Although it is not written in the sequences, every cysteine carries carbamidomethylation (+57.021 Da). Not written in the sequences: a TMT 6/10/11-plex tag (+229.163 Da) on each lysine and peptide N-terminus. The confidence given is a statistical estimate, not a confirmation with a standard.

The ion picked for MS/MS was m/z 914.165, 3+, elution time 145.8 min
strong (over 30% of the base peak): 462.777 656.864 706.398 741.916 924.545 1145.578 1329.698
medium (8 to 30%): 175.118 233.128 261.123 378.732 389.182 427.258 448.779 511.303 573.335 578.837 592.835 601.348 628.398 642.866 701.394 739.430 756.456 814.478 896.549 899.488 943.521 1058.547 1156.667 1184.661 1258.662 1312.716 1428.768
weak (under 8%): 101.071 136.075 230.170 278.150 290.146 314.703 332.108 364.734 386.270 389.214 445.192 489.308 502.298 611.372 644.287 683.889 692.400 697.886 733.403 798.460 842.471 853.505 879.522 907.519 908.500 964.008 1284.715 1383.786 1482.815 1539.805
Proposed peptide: RLEQPAPYQVALSDELQALVDR
Estimated confidence: 0.99
Formula: C118[13C]4H199N32[15N]O38 | Intensity explained: 85% | Protein match: Nicotinate phosphoribosyltransferase (NAPRT, A0ABI7VUL0) | Protein positions: 510-531 | Protein's organism: Felis catus | Order not fixed by the main ion series: L2-E3
Interpreted peaks: 101.071 is immonium Q, 136.075 is immonium Y, 175.118 is y1, 230.170 is whole tag, 233.128 is internal-PY-CO, 261.123 is internal-PY, 290.146 is y2, 314.703 is b3²⁺, 332.108 is internal-SDE, 378.732 is b4²⁺, 386.270 is b1, 389.182 is internal-PYQ, 389.214 is y3, 427.258 is b5²⁺, 445.192 is internal-LSDE, 462.777 is b6²⁺, 502.298 is y4, 511.303 is b7²⁺, 573.335 is y5, 592.835 is b8²⁺, 611.372 is b3-NH3, 628.398 is b3, 656.864 is b9²⁺, 697.886 is b10-NH3²⁺, 701.394 is y6, 706.398 is b10²⁺, 733.403 is b11-NH3²⁺, 739.430 is b4-NH3, 741.916 is b11²⁺, 756.456 is b4, 798.460 is b12²⁺, 814.478 is y7, 853.505 is b5, 896.549 is a6, 899.488 is b14²⁺, 907.519 is b6-NH3, 924.545 is b6, 943.521 is y8, 964.008 is b15²⁺, 1058.547 is y9, 1145.578 is y10, 1156.667 is a8, 1184.661 is b8, 1258.662 is y11, 1312.716 is b9, 1329.698 is y12, 1428.768 is y13, 1482.815 is b11, 1539.805 is y14-NH3

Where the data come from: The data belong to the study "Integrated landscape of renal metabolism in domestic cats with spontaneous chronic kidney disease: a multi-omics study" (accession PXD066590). The analysed material came from Felis catus. Experimental condition: material: kidney medulla. The proteins had been digested by trypsin. Source instrument: Orbitrap Fusion Lumos.